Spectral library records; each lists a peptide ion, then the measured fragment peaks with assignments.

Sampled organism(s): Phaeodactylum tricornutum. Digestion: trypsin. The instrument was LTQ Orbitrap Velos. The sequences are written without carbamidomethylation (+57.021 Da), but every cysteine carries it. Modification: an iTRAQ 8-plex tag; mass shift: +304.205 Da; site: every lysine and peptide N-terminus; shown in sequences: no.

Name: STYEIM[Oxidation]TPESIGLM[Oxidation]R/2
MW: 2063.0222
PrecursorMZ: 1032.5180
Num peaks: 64
100.087 163
112.087 114 immonium R-NH3
136.076 104 immonium Y
139.086 90
141.101 112
143.101 129
145.108 176
147.109 104
149.116 80
161.110 98
175.119 631 y1
201.183 548
203.183 219
205.189 129
219.194 263
221.194 122
227.102 80
241.129 113
274.188 175
293.114 103
296.124 130 int PES-H2O
305.208 188
314.132 111 int PES
327.128 93
362.228 85
374.231 384
392.241 729 b1
428.262 158 y4-CH4SO
465.294 110 a2
475.277 258 b2-H2O
493.289 415 b2
541.346 126 y5-CH4SO
628.372 594 y6-CH4SO
638.343 97 b3-H2O
656.351 346 b3
757.399 305 a4
785.395 999 b4
837.448 135
852.452 124
854.471 813 y8-CH4SO
870.485 345 a5
898.477 372 b5
918.469 309 y8
933.477 93
955.520 325 y9-CH4SO
959.520 105
963.505 85
968.518 432
969.549 304
981.510 294 b6-CH4SO
1038.554 481
1045.517 159 b6
1064.550 95
1082.568 149 b7-CH4SO
1102.557 129 y10-CH4SO
1151.641 325
1280.684 331
1443.749 269
1544.793 284
1587.802 97
1588.776 79
1613.793 113
1631.824 845
1696.793 83
Match confidence: 0.99